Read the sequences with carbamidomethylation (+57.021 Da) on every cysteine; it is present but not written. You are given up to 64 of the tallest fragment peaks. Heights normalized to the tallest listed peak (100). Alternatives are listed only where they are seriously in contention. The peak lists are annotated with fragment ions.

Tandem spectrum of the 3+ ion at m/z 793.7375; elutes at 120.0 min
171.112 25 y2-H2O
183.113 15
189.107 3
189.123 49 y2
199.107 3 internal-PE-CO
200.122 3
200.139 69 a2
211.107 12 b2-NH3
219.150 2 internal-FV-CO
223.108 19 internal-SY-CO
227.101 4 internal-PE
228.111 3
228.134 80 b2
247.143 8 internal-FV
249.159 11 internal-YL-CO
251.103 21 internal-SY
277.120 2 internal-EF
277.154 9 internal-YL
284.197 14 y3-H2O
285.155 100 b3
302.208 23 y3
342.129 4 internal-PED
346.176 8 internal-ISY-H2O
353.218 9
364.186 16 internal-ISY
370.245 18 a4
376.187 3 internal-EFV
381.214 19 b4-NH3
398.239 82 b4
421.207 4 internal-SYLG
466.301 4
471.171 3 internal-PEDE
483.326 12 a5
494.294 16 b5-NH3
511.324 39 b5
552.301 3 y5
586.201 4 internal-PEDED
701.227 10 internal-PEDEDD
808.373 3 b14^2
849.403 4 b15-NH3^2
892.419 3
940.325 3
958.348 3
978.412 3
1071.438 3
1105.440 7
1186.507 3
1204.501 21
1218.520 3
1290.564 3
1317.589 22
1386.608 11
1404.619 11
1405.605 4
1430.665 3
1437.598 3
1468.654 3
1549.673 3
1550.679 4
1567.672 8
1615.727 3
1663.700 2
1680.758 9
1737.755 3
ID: NLGILPEDEDDKEFVISYLGL (good, 90%)
Mods: none | Backbone bonds with an ion: 8 of 20 | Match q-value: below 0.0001 | Species: Bacillus subtilis | Neutral mass: 2378.191 Da | Order not fixed by the main ion series: N1-L2, P6-F14, V15-I16, S17-Y18, G20-L21

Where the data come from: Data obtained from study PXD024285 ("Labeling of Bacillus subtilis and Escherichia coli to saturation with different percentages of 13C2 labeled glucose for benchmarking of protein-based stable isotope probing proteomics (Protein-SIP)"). Organisms in this study: Escherichia coli and Bacillus subtilis subsp. subtilis 6051-HGW. Cell pellets lysed in SDS/DTT buffer at 95 °C, FASP tryptic digestion; 400-800 ng peptides on C18 precolumn and 50 cm PepMap C18 column, 140 min gradient, Q Exactive Plus, MS1 resolution 70,000, data-dependent MS/MS. Experimental condition: strain: ATCC 6051; material: cells; medium: Bacillus minimal medium with glucose; treatment: glucose-2-13C labeling; dose: 0% 13C2 glucose (natural abundance). enzyme=trypsin. Peptides were fragmented with HCD and the spectra were recorded on Q Exactive Plus.